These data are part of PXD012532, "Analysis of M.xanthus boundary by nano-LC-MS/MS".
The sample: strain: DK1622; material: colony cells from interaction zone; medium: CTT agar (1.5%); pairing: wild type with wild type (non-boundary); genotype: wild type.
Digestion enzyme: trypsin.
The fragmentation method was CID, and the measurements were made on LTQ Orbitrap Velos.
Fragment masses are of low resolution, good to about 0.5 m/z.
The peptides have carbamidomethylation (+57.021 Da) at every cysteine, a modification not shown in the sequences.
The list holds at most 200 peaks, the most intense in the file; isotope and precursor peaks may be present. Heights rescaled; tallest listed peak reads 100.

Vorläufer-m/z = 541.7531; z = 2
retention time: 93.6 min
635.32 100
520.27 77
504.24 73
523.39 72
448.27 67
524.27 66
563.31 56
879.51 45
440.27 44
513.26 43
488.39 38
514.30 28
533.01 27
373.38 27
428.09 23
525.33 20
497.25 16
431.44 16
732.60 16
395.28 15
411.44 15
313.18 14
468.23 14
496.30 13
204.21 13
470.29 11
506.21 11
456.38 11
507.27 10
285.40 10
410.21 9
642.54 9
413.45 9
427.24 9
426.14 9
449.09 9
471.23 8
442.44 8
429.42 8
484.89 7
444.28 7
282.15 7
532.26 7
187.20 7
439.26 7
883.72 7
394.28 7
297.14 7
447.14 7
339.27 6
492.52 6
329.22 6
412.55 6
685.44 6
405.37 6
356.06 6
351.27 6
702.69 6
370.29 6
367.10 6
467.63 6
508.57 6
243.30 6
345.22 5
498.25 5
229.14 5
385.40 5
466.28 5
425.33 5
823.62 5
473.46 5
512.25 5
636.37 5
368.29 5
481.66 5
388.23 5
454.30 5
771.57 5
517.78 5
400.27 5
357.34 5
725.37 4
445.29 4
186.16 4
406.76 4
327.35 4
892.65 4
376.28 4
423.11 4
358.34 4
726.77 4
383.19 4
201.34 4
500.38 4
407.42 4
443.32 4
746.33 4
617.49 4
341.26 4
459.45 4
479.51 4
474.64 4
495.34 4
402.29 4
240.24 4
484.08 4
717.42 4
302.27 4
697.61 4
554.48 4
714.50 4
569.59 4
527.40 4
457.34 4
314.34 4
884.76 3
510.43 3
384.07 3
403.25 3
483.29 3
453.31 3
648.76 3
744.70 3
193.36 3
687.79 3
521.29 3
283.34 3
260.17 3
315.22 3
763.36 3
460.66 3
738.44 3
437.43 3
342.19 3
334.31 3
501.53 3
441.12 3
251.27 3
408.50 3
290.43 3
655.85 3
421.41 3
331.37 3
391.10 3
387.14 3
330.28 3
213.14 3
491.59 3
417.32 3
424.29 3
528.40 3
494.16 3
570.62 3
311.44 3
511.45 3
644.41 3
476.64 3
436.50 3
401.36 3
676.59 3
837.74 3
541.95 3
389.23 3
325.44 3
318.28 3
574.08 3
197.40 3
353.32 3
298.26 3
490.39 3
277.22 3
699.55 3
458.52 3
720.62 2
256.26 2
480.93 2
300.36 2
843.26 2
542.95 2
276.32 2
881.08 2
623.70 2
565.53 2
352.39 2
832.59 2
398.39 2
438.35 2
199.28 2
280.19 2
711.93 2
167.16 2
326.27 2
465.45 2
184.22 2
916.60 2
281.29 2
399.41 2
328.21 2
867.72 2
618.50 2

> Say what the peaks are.
b5 635.32, b4 520.27, y4 448.27, y5 563.31, b7 879.51, prec-H2O 2+ 533.01, y2 204.21, y4 isotope 449.09, y3 351.27, b5 isotope 636.37, b4 isotope 521.29, b2 260.17

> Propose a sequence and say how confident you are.
VCFIDPFQG - 99%

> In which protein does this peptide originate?
Branched chain amino acid ABC transporter, periplasmic amino acid-binding protein (MXAN_6665, Q1CXU1), residues 167 to 175; the same sequence is also encoded elsewhere (other genes: 1).

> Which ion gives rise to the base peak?
The ion b5 accounts for m/z 635.32: the first 5 residues (VCFID), charge 1+.

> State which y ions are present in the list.
y2, y3, y4 and y5.

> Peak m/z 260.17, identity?
m/z 260.17 corresponds to b2, i.e. the first 2 residues (VC), charge 1+.